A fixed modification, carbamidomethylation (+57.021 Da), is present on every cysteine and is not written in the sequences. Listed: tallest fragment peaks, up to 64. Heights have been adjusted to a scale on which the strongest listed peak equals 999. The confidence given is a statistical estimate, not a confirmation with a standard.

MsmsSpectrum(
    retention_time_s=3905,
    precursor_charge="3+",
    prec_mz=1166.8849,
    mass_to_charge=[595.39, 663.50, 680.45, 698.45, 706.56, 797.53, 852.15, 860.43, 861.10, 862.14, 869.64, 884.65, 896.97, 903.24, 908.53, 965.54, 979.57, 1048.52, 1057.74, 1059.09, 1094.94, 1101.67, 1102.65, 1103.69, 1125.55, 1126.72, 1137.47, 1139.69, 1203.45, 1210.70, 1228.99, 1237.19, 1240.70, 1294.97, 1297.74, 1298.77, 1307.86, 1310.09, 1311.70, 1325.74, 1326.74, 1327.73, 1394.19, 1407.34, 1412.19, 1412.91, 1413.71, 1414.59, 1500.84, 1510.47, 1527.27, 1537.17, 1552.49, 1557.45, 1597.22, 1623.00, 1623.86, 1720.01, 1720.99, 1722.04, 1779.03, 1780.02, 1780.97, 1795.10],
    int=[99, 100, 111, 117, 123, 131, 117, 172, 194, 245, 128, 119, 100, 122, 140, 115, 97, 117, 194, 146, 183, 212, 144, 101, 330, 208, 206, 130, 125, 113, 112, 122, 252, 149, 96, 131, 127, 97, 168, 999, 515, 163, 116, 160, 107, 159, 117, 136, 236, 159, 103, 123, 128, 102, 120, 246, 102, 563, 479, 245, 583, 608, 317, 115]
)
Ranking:
1. SHCIAEVDKDAVPEN(deam)LPPLTADFAEDKEVCK: 45%
2. SHCIAEVDKDAVPENLPPLTADFAEDKEVCK isolated at M+1: 20%
Fragment annotation under the best match: 663.50 (y5), 680.45 (b6-H2O), 698.45 (b6), 797.53 (b7), 860.43 (y15++), 1094.94 (b20++), 1125.55 (y9), 1126.72 (y9 iso1), 1137.47 (y20++), 1240.70 (y10), 1297.74 (a12), 1311.70 (y11), 1325.74 (b12), 1326.74 (b12 iso1), 1412.91 (y12), 1597.22 (b29++), 1623.00 (y14), 1623.86 (y14 iso1), 1720.01 (y15), 1720.99 (y15 iso1)

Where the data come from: The specimen is from Ovis aries. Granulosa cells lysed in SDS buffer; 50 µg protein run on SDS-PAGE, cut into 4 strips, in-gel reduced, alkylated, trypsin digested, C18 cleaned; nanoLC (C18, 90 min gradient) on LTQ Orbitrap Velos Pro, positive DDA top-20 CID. Conditions of this sample: strain: Ile-de-France; material: granulosa cells from preovulatory follicles; fraction: gel band 2. Cleaved with trypsin. Data acquired on LTQ Orbitrap Velos. Fragment tolerance: 0.5 m/z.